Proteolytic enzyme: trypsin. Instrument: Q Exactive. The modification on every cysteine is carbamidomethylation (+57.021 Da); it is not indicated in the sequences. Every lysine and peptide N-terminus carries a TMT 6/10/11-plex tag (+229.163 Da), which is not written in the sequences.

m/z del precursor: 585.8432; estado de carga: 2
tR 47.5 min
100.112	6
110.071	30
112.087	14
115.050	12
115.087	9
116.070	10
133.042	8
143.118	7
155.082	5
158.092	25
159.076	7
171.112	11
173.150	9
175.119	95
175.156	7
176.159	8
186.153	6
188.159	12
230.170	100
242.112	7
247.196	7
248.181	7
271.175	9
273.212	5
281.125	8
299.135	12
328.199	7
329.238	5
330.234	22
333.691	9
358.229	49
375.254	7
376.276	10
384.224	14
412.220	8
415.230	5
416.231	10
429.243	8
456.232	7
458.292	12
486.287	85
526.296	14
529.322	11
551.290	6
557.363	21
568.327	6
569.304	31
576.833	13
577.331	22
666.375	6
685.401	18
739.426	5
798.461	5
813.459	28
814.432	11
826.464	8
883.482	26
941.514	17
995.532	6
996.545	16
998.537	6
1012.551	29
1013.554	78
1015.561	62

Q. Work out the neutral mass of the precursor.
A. By the relation M = (m/z − 1.00728) × 2, M is 1169.672 Da.

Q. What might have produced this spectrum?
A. QQVPGSGLR (very strong)

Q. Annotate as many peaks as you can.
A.
175.119 → y1
685.401 → y7
813.459 → y8
358.229 → b1
486.287 → b2
739.426 → b5
826.464 → b6
883.482 → b7
158.092 → y1-NH3
271.175 → y2-NH3
328.199 → y3-NH3
415.230 → y4-NH3
569.304 → y6-NH3
568.327 → b3-NH3
330.234 → a1
458.292 → a2
557.363 → a3
798.461 → a6
576.833 → p-H2O 2+
577.331 → p-NH3 2+
143.118 → int. GL-CO
155.082 → int. PG
171.112 → int. GL
242.112 → int. PGS
299.135 → int. PGSG
412.220 → int. PGSGL
112.087 → imm. R-NH3
230.170 → whole tag

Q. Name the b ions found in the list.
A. b1, b2, b5, b6 and b7.

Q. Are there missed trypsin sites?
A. Zero.